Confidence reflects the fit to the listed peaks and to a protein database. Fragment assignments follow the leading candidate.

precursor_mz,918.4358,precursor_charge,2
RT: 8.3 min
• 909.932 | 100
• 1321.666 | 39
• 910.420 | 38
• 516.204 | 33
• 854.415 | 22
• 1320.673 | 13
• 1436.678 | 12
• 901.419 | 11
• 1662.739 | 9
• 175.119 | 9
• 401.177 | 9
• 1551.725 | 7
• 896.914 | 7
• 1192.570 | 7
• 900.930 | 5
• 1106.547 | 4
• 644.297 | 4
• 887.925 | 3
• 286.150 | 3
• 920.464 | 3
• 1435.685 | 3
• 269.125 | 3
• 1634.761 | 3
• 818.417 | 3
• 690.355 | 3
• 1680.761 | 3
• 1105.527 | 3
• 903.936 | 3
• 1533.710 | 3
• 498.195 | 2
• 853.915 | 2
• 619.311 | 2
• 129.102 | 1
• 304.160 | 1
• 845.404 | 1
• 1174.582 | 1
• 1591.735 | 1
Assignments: y1 (175.12); b2-NH3 (269.13); b2 (286.15); b3 (401.18); b4-H2O (498.20); b4 (516.20); y6 (619.31); b5 (644.30); y7 (690.36); y8 (818.42); y15-NH3^2 (845.40); y15^2 (853.92); precursor-NH3^2 (909.93); y10 (1105.53); y11-H2O (1174.58); y11 (1192.57); y12 (1320.67); y13 (1435.69); y14-NH3 (1533.71)
Candidate: ERDDKSWTQASSQAAR 0.99
PTMs: none; Chemical formula: C74H118N26O29; Monoisotopic mass: 1834.8558 Da; Precursor error: +0.7 ppm; Matched intensity: 54%; Backbone bonds with an ion: 10 of 15; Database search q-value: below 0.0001; From protein: Uncharacterized protein (SMACR_00612, A0A8S8ZL82); Protein positions: 48-63; Residues whose order the peaks leave open: W7-T8, S11-A15

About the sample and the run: Sampled organism(s): Sordaria macrospora. The sample: strain: R19027 (wild type); genotype: wild type; genome: PRJNA391581; material: mycelium; time: 7 days; medium: BMM liquid medium; method: trypsin digestion, pH 8. enzyme=trypsin.